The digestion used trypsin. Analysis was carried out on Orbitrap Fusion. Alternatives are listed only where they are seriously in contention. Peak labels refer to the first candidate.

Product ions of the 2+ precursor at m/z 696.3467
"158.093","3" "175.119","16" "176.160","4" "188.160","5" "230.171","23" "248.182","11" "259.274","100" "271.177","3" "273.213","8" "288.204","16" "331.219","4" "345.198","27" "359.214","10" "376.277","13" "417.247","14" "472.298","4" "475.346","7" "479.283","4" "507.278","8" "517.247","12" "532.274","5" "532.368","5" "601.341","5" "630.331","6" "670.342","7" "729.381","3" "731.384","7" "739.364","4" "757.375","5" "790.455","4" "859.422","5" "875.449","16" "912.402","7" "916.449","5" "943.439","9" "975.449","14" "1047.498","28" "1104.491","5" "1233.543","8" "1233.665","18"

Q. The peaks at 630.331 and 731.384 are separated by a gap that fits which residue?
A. The residue mass of threonine (T) is 101.048, which matches the gap of 101.053.

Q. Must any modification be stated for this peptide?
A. Reportable modification: yes; a TMT 6/10/11-plex tag on the N-terminus and deamidation on N1.

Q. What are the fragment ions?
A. 175.119 [y1 +R], 288.204 [y2 +L], 417.247 [y3 +E], 532.274 [y4 +D], 875.449 [y7 +ITE], 1047.498 [y9 +GD], 345.198 [b1 +[+229.1629]-N[+0.9840]], 517.247 [b3 +GD], 630.331 [b4 +I], 731.384 [b5 +T], 975.449 [b7 +ED], 1104.491 [b8 +E], 158.093 [y1-NH3], 271.177 [y2-NH3], 230.171 [tag ion]

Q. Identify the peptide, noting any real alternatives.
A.
#1 [+229.1629]-N[+0.9840]GDITEDELR (99%)